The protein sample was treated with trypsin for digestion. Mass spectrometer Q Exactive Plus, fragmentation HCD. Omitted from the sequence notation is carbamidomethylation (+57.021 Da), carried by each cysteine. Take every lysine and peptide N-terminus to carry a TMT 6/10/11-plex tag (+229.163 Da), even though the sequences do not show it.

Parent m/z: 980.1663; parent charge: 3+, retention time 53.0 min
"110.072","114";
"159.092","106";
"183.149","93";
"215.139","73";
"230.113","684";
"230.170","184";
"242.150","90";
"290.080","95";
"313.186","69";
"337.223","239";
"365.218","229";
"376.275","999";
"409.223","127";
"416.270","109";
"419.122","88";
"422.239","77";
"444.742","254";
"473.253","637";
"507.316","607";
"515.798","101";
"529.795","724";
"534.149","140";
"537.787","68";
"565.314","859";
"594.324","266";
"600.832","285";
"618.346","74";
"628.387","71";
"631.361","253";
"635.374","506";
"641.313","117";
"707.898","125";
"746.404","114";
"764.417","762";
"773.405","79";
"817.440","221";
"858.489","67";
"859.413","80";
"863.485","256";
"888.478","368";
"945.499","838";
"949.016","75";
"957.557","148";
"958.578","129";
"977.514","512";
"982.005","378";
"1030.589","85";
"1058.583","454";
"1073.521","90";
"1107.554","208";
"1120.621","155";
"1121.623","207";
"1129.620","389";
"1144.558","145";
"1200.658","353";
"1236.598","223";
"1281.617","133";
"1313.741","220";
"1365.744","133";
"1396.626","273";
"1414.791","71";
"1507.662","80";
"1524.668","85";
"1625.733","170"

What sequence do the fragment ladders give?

The precursor at m/z 980.1663, charge 3+, has a neutral mass of 2937.477 Da.

From a start of water plus a proton (19.018), the y ions read from the C-terminal end:
y1 376.275: +357.257 = K(+229.16)
y2 507.316: +131.041 = M
y3 635.374: +128.058 = Q
y4 764.417: +129.043 = E
y5 863.485: +99.068 = V
y7 1107.554: +244.069 = a gap that fits D + E, or M(+15.99) + P (order open)
y8 1236.598: +129.044 = E
y9 1396.626: +160.028 = C(+57.02)
y11 1625.733: +229.107 = a gap that fits Q + T (order open)
Step from the final y ion to the whole peptide (MH+): 1312.75 = an unassigned stretch

b ladder from the N-terminus, baseline proton = 1.007:
b2 416.270: +415.263 = a gap that fits S + V, after taking off the terminal +229.16 (order open)
b4 631.361: +215.091 = a gap that fits N + T, or Q + S (order open)
b5 817.440: +186.079 = W
b6 888.478: +71.038 = A
b7 945.499: +57.021 = G
b8 1058.583: +113.084 = L/I
b9 1129.620: +71.037 = A
b10 1200.658: +71.038 = A
b11 1313.741: +113.083 = L/I
b12 1414.791: +101.050 = T

Joining the ladders at b 1414.791 and y 1396.626: 128.07 = Q

These singly charged ions give only part of the sequence: <415.263><215.091>WAGLAALTQCE<244.069>VEQMK. Mass does not tell L from I, so L stands for either.

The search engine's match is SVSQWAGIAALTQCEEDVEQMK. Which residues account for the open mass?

The gap of 415.263 is (+229.16)-SV, calculated 415.263.
The gap of 215.091 is SQ, calculated 215.091.
The gap of 244.069 is ED, calculated 244.070.
Peptide mass: 2937.462 Da (calculated).

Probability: 0.99
Assignments:
ion	m/z
immonium W	159.092
internal-LT	215.139
internal-TQ	230.113
tag ion	230.170
internal-AGI	242.150
internal-CE	290.080
internal-AGIA	313.186
y1	376.275
b2	416.270
internal-CEE	419.122
y2	507.316
internal-CEED	534.149
y3-NH3	618.346
b4	631.361
y3	635.374
y4-H2O	746.404
y4	764.417
b5	817.440
y5	863.485
b6	888.478
b7	945.499
a8	1030.589
b8	1058.583
y7	1107.554
b9	1129.620
b10	1200.658
y8	1236.598
b11	1313.741
y9	1396.626
b12	1414.791
y10-NH3	1507.662
y11	1625.733